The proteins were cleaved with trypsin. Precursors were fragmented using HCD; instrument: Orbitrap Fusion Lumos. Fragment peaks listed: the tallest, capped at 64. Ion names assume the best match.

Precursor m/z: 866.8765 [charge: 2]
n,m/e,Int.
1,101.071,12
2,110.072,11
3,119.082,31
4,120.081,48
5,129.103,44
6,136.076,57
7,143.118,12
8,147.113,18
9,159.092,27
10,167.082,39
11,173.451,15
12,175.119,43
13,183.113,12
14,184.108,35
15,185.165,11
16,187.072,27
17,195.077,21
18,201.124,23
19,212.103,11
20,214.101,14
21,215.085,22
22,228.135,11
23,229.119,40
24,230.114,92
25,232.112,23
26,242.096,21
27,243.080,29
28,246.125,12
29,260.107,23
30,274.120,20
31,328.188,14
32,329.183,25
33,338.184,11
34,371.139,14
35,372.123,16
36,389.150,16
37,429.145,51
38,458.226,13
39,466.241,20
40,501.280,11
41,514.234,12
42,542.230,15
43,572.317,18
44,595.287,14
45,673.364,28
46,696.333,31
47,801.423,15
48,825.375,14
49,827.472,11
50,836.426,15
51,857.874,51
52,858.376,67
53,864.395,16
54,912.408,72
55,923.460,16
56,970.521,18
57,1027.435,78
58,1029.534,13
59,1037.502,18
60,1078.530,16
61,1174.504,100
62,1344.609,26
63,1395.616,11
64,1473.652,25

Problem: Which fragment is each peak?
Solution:
y9: 1174.504
y8: 1027.435
y7: 912.408
prec-H2O^2 M+1: 858.376
imm. Y: 136.076
prec-H2O^2: 857.874
b4-NH3: 429.145
imm. F: 120.081
y1: 175.119
y5: 696.333
b2-NH3: 243.080
int EG: 187.072
y11: 1344.609
y12: 1473.652
b2: 260.107
a2: 232.112
b2-H2O: 242.096
y3: 466.241
b3-NH3: 372.123
b3: 389.150
b5-NH3: 542.230
y6: 825.375
y4: 595.287
b3-H2O: 371.139
a1: 101.071
y2: 338.184

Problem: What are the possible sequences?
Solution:
#1 QMEGLFDSETEQYR, probability 0.99